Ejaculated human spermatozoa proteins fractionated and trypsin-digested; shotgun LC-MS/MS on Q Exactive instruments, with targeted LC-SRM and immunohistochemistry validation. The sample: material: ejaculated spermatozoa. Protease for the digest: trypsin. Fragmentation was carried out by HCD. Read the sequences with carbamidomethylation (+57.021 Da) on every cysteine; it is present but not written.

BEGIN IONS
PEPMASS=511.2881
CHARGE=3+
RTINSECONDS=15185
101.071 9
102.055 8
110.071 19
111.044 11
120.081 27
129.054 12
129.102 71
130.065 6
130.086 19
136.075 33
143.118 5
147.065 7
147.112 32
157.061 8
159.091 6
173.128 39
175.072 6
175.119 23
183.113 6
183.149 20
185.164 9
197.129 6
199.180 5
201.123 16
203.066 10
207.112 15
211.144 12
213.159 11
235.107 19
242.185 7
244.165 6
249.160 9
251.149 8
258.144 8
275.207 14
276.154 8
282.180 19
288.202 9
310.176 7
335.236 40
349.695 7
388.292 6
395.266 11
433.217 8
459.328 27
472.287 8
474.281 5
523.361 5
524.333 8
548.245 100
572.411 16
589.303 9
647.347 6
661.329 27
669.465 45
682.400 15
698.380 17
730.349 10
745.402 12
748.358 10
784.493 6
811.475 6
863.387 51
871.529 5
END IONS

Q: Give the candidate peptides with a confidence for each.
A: REFDLSDPLALKK
Chance of being right: 0.99

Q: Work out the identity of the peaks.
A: 102.055 is E immonium, 120.081 is F immonium, 129.102 is y1-H2O, 130.086 is y1-NH3, 147.112 is y1, 173.128 is int(LS-CO), 175.072 is int(SD-CO), 183.113 is int(LS-H2O), 183.149 is int(PL-CO), 201.123 is int(LS), 203.066 is int(SD), 211.144 is int(PL), 242.185 is int(LK), 275.207 is y2, 282.180 is int(PLA), 335.236 is y6(2+), 388.292 is y3, 395.266 is int(PLAL), 433.217 is b3, 459.328 is y4, 523.361 is int(PLALK), 548.245 is b4, 572.411 is y5, 661.329 is b5, 669.465 is y6, 730.349 is b6-H2O, 748.358 is b6, 784.493 is y7, 863.387 is b7, 871.529 is y8

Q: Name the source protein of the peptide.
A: RIB43A-like with coiled-coils protein 2 (RIBC2, Q9H4K1), residues 113 to 125.

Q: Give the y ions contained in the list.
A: y1, y2, y3, y4, y5, y6, y7 and y8.

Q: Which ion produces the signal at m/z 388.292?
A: m/z 388.292 = y3; the last 3 residues (LKK), charge 1+.